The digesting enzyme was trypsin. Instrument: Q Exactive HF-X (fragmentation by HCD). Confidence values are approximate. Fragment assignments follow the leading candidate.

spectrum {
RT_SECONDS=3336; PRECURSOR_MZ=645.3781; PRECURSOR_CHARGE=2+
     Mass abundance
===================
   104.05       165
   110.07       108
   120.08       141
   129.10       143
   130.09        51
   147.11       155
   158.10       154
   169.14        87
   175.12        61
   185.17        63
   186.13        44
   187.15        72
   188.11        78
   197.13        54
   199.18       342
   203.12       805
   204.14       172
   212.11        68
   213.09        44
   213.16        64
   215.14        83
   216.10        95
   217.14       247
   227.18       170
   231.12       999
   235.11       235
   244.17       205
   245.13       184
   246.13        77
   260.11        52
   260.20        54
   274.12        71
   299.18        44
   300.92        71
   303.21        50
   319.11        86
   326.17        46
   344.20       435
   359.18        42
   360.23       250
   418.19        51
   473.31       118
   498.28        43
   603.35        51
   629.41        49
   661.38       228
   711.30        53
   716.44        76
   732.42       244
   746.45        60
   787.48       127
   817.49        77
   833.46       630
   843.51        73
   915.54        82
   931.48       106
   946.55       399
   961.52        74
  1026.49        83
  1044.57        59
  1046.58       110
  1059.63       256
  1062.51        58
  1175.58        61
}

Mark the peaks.
104.05: M immonium; 129.10: y1-H2O; 130.09: y1-NH3; 147.11: y1; 185.17: int VI-CO; 186.13: y2-H2O; 187.15: int IT-CO; 197.13: int IT-H2O; 199.18: int II-CO; 203.12: a2; 204.14: y2; 213.16: int VI; 215.14: int IT; 227.18: int II; 231.12: b2; 260.11: int AGM; 303.21: y3; 344.20: b3; 360.23: y4; 473.31: y5; 661.38: y7; 732.42: y8; 833.46: y9; 946.55: y10; 1059.63: y11

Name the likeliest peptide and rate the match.
1) MVIITAGMIGVGK	99%
Looks chimeric with: LMMQALETVVR, charge 2, m/z 645.86; its peaks: 175.12: y1; 245.13: b2; 603.35: y5; 716.44: y6; 787.48: y7; 915.54: y8; 1046.58: y9